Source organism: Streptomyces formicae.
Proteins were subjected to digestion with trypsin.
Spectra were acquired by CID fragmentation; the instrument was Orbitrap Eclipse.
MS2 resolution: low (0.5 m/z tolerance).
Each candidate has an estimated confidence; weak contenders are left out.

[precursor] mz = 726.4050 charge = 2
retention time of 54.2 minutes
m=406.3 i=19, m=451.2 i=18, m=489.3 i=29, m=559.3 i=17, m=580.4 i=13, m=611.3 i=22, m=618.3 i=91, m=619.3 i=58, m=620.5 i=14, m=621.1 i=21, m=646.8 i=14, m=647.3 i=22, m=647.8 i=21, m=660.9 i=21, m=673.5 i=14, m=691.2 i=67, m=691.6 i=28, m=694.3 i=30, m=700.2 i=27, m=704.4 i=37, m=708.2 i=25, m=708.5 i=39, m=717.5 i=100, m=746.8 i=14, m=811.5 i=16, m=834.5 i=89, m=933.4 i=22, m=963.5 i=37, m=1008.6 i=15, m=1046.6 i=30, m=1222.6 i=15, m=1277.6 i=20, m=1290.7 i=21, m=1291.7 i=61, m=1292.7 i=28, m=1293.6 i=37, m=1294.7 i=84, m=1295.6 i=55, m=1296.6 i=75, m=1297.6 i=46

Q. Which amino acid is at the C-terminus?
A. The residue is arginine (R).

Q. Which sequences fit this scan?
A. (tmtpro)-TLTVDEATAAR, 99%

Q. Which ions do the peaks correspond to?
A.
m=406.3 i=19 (b1), m=451.2 i=18 (?), m=489.3 i=29 (y5), m=559.3 i=17 (?), m=580.4 i=13 (?), m=611.3 i=22 (?), m=618.3 i=91 (y6), m=619.3 i=58 (?), m=620.5 i=14 (?), m=621.1 i=21 (?), m=646.8 i=14 (?), m=647.3 i=22 (?), m=647.8 i=21 (?), m=660.9 i=21 (?), m=673.5 i=14 (?), m=691.2 i=67 (?), m=691.6 i=28 (?), m=694.3 i=30 (?), m=700.2 i=27 (?), m=704.4 i=37 (?), m=708.2 i=25 (?), m=708.5 i=39 (?), m=717.5 i=100 (p-H2O^2), m=746.8 i=14 (?), m=811.5 i=16 (?), m=834.5 i=89 (b5), m=933.4 i=22 (y9), m=963.5 i=37 (b6), m=1008.6 i=15 (?), m=1046.6 i=30 (y10), m=1222.6 i=15 (?), m=1277.6 i=20 (b10), m=1290.7 i=21 (?), m=1291.7 i=61 (?), m=1292.7 i=28 (?), m=1293.6 i=37 (?), m=1294.7 i=84 (?), m=1295.6 i=55 (?), m=1296.6 i=75 (?), m=1297.6 i=46 (?)

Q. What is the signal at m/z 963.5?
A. m/z 963.5 = b6; the first 6 residues (TLTVDE), charge 1+.

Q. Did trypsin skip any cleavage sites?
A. The peptide contains none.

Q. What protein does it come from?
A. Phenylalanine--tRNA ligase beta subunit (pheT, A0A291Q3X9), residues 809 to 819.

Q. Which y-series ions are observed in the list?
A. y5, y6, y9 and y10.